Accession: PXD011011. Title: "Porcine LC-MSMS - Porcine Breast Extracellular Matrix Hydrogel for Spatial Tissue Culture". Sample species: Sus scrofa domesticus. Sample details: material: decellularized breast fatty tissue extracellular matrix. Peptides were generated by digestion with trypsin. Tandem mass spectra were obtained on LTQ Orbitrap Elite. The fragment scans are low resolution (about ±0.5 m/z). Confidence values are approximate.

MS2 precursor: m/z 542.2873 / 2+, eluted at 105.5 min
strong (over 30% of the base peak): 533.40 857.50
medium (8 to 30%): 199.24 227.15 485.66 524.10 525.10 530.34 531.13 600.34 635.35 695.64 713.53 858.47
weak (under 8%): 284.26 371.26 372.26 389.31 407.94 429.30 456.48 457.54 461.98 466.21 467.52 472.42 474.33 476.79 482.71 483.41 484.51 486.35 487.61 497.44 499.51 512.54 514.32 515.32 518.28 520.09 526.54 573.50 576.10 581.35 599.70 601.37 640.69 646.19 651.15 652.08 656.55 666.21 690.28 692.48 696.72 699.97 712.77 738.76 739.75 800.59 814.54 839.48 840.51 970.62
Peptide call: LLGSIDIDHT, almost certain, 99%
Mods: none; Cleavages seen: 5 of 9; Neutral mass: 1082.560 Da; Residues the ladder does not order: D6-T10
Ions assigned: 199.24 (a2), 227.15 (b2), 284.26 (b3), 371.26 (b4), 484.51 (b5), 485.66 (y4 or y9 2+), 533.40 (p-H2O 2+), 600.34 (y5), 601.37 (y5 iso1), 695.64 (y6-H2O or b7-NH3), 713.53 (y6), 800.59 (y7), 839.48 (y8-H2O), 840.51 (y8-H2O iso1), 857.50 (y8), 858.47 (y8 iso1), 970.62 (y9)